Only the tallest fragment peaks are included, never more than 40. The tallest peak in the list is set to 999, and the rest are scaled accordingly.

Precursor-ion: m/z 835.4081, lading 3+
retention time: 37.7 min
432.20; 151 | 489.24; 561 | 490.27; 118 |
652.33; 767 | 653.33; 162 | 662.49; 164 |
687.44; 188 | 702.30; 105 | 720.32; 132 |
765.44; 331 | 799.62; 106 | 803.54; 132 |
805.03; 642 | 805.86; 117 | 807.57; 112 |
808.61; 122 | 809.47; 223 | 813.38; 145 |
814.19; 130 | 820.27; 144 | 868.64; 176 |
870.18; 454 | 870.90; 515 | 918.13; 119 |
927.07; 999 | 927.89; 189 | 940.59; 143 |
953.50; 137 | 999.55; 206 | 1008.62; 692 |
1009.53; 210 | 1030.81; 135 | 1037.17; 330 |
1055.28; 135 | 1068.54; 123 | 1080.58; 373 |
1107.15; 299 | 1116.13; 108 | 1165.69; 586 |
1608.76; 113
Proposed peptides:
1. VLGTGEYPDDLYLDGMIYGSAVR [90%]
Precursor neutral mass: 2503.202 Da
Annotated peaks: y4 at 432.20, y5 at 489.24, y6 at 652.33, y7 at 765.44, y9 at 953.50, y10 at 1068.54, b7 at 720.32, b12++ at 662.49, b15 at 1608.76, b15++ at 805.03, b16++ at 870.18, b17++ at 927.07, b18++ at 1008.62, b19++ at 1037.17, b20++ at 1080.58, b21++ at 1116.13, b22++ at 1165.69, b7-H2O at 702.30, b17-H2O++ at 918.13, b18-H2O++ at 999.55, b21-H2O++ at 1107.15, y5 iso1 at 490.27, y6 iso1 at 653.33

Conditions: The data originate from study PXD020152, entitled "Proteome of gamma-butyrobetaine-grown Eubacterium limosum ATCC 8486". The sample was taken from Eubacterium limosum. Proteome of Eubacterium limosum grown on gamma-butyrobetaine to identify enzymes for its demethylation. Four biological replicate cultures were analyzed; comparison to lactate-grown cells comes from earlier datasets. The protease here was trypsin. The mass spectrometer was Orbitrap Fusion. Fragments were measured at unit resolution, so match them within 0.5 m/z.